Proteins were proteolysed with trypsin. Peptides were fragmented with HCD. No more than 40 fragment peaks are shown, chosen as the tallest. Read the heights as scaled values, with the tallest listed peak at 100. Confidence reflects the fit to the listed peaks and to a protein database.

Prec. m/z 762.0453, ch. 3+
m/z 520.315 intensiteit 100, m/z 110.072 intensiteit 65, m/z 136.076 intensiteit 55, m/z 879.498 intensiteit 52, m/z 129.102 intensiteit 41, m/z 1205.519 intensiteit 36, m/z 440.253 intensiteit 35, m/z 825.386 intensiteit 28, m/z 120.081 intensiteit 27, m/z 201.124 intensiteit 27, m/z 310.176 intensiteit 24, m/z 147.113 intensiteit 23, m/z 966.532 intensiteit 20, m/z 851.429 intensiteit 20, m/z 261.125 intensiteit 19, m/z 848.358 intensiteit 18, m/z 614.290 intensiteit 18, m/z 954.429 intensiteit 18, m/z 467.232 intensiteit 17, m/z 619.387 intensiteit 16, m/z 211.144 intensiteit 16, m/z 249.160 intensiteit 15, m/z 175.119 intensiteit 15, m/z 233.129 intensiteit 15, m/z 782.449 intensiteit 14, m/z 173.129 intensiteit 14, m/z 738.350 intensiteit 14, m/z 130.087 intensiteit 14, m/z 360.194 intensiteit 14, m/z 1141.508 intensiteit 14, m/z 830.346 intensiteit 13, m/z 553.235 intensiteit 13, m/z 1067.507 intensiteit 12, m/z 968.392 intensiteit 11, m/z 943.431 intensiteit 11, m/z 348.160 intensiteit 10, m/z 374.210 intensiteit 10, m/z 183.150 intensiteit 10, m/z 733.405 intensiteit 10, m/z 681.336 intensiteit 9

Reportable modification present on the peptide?
Yes. The peptide carries the following: oxidation on M6.

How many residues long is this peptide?
It has 19 residues.

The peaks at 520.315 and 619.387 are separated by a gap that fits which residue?
The gap comes to 99.072. The residue that fits is valine (V), residue mass 99.068.

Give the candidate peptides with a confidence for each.
YIEHAM(ox)SIEDLSPYVPLYK
Posterior probability: 99%

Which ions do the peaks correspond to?
110.072 immonium H, 129.102 y1-H2O, 130.087 y1-NH3, 136.076 immonium Y, 147.113 y1, 173.129 int SI-CO, 183.150 int PL-CO, 201.124 int SI, 211.144 int PL, 233.129 int PY-CO, 249.160 a2, 261.125 int PY, 310.176 y2, 348.160 int M(ox)SI, 360.194 int PYV, 374.210 int PLY, 440.253 y7(2+), 520.315 y4, 614.290 b5, 619.387 y5, 782.449 y6, 830.346 b7-H2O, 848.358 b7, 879.498 y7, 943.431 b8-H2O, 966.532 y8, 1205.519 b10